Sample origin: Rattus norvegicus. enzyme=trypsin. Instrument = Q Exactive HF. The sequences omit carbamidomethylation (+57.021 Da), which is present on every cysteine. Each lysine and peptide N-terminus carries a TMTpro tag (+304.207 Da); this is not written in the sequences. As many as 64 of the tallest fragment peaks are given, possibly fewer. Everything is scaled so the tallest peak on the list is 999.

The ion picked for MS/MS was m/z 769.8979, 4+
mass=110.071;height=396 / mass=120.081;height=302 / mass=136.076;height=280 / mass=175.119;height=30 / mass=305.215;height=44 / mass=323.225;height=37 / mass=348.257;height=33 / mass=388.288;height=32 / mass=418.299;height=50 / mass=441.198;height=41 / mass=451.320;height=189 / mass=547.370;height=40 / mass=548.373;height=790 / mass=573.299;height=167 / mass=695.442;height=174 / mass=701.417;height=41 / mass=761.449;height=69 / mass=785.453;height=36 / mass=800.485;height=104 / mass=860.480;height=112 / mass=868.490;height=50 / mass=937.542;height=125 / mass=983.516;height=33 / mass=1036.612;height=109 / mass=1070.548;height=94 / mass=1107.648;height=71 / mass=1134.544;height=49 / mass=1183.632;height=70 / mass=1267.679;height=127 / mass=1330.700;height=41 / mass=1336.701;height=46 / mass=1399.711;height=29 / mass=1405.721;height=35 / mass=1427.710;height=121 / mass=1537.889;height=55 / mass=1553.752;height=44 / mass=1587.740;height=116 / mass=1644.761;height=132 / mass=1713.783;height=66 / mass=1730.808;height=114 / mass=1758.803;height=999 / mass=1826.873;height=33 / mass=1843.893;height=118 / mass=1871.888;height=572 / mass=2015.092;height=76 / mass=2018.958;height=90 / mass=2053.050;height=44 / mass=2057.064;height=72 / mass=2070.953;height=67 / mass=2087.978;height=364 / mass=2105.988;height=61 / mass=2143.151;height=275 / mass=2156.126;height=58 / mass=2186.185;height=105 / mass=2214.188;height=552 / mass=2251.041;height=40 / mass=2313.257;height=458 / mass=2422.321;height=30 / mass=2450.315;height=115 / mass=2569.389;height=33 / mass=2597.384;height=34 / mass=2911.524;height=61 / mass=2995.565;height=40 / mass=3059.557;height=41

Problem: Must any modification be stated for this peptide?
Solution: No modifications to list.

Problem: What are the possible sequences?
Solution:
1) EGPLVHVACCCGNIFSYLFPK: 99%

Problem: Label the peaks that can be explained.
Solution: 451.320 -> y1, 548.373 -> y2, 695.442 -> y3, 701.417 -> b4, 800.485 -> b5, 937.542 -> b6, 1036.612 -> b7, 1107.648 -> b8, 1267.679 -> b9, 1427.710 -> b10, 1587.740 -> b11, 1644.761 -> b12, 1758.803 -> b13, 1871.888 -> b14, 2018.958 -> b15, 2105.988 -> b16, 2087.978 -> b16-H2O, 2251.041 -> b17-H2O, 1399.711 -> a10, 1730.808 -> a13, 1843.893 -> a14, 110.071 -> Imm-H, 120.081 -> Imm-F, 136.076 -> Imm-Y, 305.215 -> intact tag

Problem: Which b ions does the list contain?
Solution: b4, b5, b6, b7, b8, b9, b10, b11, b12, b13, b14, b15 and b16.

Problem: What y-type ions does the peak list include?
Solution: y1, y2 and y3.